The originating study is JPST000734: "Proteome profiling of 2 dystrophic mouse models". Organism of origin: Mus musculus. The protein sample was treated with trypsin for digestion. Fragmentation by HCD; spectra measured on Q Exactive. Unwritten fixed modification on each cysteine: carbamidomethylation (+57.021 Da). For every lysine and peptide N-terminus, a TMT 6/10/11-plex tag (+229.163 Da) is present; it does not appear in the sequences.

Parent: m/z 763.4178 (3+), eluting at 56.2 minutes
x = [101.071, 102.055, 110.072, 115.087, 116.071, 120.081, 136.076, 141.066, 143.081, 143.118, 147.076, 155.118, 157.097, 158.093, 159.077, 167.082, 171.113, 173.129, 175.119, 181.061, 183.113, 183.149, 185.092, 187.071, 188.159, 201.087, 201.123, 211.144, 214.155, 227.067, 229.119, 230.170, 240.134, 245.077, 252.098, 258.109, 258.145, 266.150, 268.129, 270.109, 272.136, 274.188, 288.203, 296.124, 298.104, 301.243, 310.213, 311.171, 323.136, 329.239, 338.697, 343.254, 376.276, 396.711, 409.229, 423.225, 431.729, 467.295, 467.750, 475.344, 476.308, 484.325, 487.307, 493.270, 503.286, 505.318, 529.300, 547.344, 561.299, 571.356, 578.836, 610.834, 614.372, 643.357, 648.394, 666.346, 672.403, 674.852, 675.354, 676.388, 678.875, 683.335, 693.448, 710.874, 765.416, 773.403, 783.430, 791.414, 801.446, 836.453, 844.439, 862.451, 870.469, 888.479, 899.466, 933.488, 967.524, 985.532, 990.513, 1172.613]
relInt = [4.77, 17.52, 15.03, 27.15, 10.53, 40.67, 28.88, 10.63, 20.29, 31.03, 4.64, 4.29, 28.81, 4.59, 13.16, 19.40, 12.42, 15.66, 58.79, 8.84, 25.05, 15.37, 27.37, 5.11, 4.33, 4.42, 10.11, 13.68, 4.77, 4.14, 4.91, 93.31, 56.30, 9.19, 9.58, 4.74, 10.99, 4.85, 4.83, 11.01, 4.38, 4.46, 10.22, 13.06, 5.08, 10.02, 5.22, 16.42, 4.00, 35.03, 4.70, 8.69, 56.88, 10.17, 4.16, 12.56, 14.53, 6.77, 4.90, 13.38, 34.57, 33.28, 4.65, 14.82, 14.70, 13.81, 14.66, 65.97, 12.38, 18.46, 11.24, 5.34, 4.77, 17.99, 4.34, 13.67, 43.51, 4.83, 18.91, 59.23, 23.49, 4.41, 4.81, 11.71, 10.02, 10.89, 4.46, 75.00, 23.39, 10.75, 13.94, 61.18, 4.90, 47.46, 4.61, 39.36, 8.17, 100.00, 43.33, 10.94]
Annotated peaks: 175.119 is y1; 274.188 is y2; 484.325 is y4; 571.356 is y5; 672.403 is y6; 801.446 is y7; 888.479 is y8; 985.532 is y9; 493.270 is y9++; 329.239 is b1; 476.308 is b2; 547.344 is b3; 676.388 is b4; 791.414 is b5; 862.451 is b6; 933.488 is b7; 990.513 is b8; 158.093 is y1-NH3; 467.295 is y4-NH3; 783.430 is y7-H2O; 870.469 is y8-H2O; 967.524 is y9-H2O; 773.403 is b5-H2O; 844.439 is b6-H2O; 1172.613 is b10-H2O; 301.243 is a1; 648.394 is a4; 115.087 is int(AA-CO); 143.081 is int(AA); 143.118 is int(GL-CO); 157.097 is int(PS-CO); 159.077 is int(N[+0.9840]A-CO); 167.082 is int(PS-H2O); 171.113 is int(GL); 173.129 is int(LS-CO); 183.113 is int(LS-H2O); 183.149 is int(LP-CO); 185.092 is int(PS); 187.071 is int(N[+0.9840]A); 201.087 is int(AE); 201.123 is int(LS); 211.144 is int(LP); 227.067 is int(EN[+0.9840]-H2O); 240.134 is int(GLS-H2O); 245.077 is int(EN[+0.9840]); 258.109 is int(N[+0.9840]AA); 258.145 is int(GLS); 310.213 is int(PLV); 102.055 is imm E; 120.081 is imm F; 230.170 is cleaved tag
Top hit: VFAEN[+0.9840]AAGLSLPSETSPLVR
Probability correct: 99%
Formula: C99[13C]4H167N24[15N]O33
Calculated mass: 2287.2263 Da
Explained intensity: 72%
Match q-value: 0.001
From protein: Titin (Ttn, A2ASS6)
Protein positions: 27846-27865
Neutral mass: 2287.232 Da